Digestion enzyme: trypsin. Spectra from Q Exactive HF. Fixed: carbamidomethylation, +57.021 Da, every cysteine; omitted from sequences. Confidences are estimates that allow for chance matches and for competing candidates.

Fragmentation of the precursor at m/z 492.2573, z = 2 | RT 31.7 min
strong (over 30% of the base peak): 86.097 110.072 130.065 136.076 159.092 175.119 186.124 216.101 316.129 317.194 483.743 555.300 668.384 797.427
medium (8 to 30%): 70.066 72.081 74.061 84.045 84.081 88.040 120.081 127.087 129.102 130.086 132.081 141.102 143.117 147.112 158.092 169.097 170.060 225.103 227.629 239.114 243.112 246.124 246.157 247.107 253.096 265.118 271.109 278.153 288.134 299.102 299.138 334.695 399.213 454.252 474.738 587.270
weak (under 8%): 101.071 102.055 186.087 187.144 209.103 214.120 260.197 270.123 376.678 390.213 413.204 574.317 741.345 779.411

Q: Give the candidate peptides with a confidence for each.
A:
* WELTHAAR, probability 0.99

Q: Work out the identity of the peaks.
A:
74.061: immonium T
84.045: immonium E-H2O
86.097: immonium L/I
102.055: immonium E
110.072: immonium H
158.092: y1-NH3
159.092: immonium W
175.119: y1
209.103: int HA
227.629: y4++
239.114: int TH
246.157: y2
278.153: y5++
288.134: a2
316.129: b2
317.194: y3
334.695: y6++
390.213: y7-H2O++
399.213: y7++
454.252: y4
483.743: p-NH3++
555.300: y5
668.384: y6
779.411: y7-H2O
797.427: y7

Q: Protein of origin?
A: GH16 domain-containing protein (DPMN_188878, A0A9D4DRI8), residues 335 to 342.

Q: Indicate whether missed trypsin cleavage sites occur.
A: No missed cleavages.

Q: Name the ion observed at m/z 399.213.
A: m/z 399.213 is y7++: the last 7 residues (ELTHAAR), charge 2+.

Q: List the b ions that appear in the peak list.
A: b2.